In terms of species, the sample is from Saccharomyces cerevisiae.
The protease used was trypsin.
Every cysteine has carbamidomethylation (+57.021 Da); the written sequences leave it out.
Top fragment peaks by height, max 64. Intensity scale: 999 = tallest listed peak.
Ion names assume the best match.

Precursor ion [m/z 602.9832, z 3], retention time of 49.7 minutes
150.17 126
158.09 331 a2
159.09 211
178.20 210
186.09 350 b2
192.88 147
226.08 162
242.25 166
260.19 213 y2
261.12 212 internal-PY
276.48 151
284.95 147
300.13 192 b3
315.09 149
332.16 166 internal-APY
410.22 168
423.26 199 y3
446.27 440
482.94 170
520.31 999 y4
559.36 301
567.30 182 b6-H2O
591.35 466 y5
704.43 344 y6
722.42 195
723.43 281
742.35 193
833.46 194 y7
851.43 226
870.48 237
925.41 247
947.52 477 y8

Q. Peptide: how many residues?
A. The peptide is 16 residues long.

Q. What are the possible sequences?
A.
1) NANLATFQNELAPYIK: firm, 99%

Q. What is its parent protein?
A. Ribosomal RNA-processing protein 12 (RRP12, Q12754), residues 523 to 538.

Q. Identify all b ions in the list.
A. b2 and b3.

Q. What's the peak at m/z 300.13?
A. It is b3 at m/z 300.13: the first 3 residues (NAN), charge 1+.

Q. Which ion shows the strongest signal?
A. The m/z 520.31 peak is y4, meaning the last 4 residues (PYIK), charge 1+.